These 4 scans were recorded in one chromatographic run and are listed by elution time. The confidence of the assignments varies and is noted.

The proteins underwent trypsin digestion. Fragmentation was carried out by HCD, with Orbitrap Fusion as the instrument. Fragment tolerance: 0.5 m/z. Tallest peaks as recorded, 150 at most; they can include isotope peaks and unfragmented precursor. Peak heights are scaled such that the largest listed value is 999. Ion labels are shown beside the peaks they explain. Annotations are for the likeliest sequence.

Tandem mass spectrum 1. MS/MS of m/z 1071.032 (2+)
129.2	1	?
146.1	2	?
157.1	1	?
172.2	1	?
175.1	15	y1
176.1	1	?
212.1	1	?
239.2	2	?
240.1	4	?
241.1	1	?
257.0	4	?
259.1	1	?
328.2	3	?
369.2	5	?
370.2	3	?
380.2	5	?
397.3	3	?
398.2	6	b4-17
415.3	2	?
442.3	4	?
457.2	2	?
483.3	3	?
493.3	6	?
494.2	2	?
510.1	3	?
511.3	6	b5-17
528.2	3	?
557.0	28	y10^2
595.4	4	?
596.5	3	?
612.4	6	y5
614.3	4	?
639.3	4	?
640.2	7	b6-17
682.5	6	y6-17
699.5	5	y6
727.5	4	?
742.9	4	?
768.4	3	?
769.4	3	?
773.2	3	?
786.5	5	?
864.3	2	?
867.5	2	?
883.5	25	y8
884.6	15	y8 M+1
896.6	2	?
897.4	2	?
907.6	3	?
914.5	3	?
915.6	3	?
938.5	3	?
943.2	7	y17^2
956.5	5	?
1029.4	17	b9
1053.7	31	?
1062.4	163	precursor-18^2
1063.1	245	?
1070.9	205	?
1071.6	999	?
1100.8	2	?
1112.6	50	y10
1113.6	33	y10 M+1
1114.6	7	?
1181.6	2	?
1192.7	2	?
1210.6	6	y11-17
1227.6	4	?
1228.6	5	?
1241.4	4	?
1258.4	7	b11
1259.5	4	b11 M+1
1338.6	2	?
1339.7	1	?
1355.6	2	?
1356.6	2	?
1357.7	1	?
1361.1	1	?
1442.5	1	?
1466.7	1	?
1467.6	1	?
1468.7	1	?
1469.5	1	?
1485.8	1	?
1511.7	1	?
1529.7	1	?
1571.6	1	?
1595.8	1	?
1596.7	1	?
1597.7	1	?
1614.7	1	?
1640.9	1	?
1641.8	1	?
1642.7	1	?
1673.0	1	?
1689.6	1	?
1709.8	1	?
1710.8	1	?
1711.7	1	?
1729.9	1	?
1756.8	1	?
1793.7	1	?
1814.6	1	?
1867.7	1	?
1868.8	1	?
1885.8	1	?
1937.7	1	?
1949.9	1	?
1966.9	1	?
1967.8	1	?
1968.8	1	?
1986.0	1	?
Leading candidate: QQASLEEQN(deam)NDALSPAIRR [high]
Measured neutral mass: 2140.049 Da
Order not fixed by the main ion series: A3-N9, N10-D11, A12-L13, P15-R18

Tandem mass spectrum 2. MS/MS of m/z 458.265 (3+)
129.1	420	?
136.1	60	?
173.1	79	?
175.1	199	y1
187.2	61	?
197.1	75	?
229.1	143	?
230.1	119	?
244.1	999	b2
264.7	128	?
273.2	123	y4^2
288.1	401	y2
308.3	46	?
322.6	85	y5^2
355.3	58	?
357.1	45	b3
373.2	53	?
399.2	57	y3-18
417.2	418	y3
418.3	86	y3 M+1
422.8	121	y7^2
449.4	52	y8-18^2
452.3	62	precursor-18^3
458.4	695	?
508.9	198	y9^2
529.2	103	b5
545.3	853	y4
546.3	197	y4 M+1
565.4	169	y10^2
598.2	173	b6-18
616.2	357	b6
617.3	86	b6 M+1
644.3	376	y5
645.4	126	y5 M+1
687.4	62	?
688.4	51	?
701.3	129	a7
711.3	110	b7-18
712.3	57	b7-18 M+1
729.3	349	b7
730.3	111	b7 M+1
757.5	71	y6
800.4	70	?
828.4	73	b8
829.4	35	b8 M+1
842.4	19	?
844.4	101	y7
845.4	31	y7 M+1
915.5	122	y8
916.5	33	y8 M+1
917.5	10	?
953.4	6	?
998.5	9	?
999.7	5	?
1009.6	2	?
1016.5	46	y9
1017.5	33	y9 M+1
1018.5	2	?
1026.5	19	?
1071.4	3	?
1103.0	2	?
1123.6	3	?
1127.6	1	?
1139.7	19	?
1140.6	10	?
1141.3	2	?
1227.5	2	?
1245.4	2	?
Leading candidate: (carb)-AEITASLVKELR [fairly high]
Measured neutral mass: 1371.773 Da
Order not fixed by the main ion series: A1-E2

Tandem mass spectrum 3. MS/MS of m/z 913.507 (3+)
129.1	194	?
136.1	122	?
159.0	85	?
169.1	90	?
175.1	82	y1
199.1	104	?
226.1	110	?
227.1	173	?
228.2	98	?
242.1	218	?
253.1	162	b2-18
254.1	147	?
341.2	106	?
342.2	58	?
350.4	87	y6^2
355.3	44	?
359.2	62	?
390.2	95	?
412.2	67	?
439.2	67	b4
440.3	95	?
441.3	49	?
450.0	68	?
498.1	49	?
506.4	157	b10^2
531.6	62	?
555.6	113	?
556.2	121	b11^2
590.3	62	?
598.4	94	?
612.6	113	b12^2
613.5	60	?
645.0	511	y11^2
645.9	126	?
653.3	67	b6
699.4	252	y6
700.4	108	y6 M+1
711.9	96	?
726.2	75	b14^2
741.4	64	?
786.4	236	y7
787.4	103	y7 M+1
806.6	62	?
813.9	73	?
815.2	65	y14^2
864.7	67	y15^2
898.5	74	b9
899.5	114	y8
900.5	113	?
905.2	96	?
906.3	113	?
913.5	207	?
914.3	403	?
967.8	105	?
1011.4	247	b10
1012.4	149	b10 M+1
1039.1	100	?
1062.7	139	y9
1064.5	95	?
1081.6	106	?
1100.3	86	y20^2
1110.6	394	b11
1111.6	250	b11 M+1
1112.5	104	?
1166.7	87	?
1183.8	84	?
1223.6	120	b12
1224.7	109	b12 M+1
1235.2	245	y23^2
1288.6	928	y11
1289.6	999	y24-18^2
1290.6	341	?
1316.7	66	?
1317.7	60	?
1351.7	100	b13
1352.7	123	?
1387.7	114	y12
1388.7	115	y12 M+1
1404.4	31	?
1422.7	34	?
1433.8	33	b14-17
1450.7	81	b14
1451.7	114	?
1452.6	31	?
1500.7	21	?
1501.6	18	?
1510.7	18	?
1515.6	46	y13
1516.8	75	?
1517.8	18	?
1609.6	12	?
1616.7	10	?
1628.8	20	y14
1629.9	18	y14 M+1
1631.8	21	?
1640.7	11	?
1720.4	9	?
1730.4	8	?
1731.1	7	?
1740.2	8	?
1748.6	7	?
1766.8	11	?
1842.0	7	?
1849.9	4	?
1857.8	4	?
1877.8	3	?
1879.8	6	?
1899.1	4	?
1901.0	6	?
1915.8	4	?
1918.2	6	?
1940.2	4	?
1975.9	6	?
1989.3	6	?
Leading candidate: (fo)-NKPATLSTGLVIQVPEYLSPGEKIR [low]
Measured neutral mass: 2737.499 Da

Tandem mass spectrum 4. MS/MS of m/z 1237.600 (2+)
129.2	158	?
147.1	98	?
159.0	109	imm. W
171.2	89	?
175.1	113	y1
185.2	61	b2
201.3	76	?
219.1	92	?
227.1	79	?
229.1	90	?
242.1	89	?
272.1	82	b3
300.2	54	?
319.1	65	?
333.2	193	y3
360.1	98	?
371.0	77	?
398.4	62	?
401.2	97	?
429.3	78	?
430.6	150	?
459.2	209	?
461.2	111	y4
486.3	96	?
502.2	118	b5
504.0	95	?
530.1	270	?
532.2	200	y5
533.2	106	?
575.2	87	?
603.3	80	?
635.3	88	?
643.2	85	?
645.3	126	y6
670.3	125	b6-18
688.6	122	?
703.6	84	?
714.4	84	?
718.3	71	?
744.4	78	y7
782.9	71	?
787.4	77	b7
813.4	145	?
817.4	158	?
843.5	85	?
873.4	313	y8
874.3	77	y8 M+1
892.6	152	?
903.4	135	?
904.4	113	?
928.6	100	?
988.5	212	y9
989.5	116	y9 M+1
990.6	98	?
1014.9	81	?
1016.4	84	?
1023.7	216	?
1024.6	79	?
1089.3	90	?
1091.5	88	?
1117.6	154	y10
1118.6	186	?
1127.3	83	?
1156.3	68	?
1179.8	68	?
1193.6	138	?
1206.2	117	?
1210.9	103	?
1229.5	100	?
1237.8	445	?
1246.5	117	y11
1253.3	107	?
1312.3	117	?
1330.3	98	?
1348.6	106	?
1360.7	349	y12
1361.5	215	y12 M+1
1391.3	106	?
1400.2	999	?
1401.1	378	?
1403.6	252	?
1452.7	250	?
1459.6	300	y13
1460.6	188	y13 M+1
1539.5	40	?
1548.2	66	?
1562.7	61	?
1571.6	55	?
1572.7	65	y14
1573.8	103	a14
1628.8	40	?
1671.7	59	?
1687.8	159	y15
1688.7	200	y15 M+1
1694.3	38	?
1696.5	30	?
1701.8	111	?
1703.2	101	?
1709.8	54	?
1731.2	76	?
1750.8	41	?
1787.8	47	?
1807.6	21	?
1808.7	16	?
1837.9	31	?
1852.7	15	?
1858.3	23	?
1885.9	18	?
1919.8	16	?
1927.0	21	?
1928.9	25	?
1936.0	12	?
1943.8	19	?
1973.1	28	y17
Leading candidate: LASTEWVDIVNEEN(deam)EVIAQASR [fairly high]
Measured neutral mass: 2473.185 Da
Order not fixed by the main ion series: L1-A2, T4-E5, W6-V7, A20-S21